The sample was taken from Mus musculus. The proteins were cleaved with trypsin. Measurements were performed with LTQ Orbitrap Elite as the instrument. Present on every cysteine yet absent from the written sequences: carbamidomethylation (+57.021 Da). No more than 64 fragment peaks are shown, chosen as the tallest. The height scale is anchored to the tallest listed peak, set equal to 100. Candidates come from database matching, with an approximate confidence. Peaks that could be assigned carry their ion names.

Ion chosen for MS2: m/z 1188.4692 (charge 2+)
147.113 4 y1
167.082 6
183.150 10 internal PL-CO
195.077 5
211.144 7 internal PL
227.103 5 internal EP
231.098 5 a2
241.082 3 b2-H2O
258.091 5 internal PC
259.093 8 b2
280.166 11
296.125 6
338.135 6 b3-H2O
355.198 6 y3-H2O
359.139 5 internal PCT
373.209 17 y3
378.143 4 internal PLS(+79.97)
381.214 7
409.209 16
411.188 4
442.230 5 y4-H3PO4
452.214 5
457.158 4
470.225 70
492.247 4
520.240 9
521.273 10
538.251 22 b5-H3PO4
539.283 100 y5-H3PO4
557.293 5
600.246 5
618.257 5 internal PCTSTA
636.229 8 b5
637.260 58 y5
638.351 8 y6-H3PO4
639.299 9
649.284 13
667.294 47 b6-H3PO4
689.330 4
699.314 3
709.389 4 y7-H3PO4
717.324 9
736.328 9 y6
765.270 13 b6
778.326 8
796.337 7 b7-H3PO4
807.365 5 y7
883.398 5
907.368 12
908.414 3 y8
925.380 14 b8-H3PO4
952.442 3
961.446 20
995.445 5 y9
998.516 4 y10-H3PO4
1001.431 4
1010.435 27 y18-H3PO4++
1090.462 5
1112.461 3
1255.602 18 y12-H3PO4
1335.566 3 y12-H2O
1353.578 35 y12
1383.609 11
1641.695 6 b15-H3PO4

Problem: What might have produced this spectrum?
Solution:
* EEPLS(+79.97)EEEPCTSTAVPS(+79.97)PEK (very high, 99%)

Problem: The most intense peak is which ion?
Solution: That's y5-H3PO4 at m/z 539.283, in other words the last 5 residues (PSPEK), charge 1+ after loss of phosphoric acid.